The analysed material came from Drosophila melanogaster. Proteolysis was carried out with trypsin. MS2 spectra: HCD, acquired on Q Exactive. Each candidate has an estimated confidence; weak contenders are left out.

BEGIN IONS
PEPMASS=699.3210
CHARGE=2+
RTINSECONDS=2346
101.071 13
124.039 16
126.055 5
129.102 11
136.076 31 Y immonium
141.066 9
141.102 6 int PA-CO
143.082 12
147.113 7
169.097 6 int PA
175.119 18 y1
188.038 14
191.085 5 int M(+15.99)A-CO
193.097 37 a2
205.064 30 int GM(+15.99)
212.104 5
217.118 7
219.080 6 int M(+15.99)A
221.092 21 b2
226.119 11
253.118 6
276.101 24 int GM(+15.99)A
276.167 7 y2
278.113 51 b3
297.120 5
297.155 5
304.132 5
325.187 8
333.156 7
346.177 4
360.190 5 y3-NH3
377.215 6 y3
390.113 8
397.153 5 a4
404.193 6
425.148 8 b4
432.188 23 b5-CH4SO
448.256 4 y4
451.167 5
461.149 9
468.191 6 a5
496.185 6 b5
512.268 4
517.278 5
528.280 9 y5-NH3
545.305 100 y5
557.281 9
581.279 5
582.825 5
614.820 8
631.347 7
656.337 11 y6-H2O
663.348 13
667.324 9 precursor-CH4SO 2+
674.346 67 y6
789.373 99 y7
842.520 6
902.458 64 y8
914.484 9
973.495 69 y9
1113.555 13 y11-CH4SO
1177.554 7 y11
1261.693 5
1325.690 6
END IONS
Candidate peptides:
1) GYGM(+15.99)ALDEPATTR: very strong
PTMs: oxidation on M4
Calculated monoisotopic mass: 1396.6293 Da
Explained intensity: 74%
Bonds covered: 11 of 12
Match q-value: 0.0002
From protein: ADP-ribosylarginine hydrolase CG2909 (CG2909, Q9W2W5)
Protein positions: 248-260
Order not shown by the fragments: G1-Y2